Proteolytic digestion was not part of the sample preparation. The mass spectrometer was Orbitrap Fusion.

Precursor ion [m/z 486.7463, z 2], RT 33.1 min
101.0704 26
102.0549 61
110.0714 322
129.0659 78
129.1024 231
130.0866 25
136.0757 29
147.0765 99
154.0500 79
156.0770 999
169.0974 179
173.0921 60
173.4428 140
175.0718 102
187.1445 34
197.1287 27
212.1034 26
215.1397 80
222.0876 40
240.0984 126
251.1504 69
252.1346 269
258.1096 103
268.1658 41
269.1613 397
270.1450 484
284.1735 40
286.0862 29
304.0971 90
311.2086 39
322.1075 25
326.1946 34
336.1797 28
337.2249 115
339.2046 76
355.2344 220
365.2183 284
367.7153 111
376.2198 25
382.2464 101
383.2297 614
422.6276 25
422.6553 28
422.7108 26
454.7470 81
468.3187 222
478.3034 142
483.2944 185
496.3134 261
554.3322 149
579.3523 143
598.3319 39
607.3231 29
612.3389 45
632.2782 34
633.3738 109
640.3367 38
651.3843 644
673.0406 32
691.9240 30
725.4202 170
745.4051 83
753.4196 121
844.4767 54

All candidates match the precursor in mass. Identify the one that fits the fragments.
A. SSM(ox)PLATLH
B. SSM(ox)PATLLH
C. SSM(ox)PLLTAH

The answer is B.

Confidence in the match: very strong
Peaks accounted for: 110.0714 (Imm-H), 147.0765 (a2), 156.0770 (y1), 175.0718 (b2), 251.1504 (y2-H2O), 252.1346 (internal PAT-H2O), 258.1096 (b3-CH4SO), 269.1613 (y2), 270.1450 (internal PAT), 304.0971 (b3-H2O), 322.1075 (b3), 326.1946 (y6²⁺), 382.2464 (y3), 383.2297 (internal PATL), 454.7470 (prec-CH4SO²⁺), 483.2944 (y4), 496.3134 (internal PATLL), 554.3322 (y5), 633.3738 (y6-H2O), 651.3843 (y6), 753.4196 (b8-CH4SO)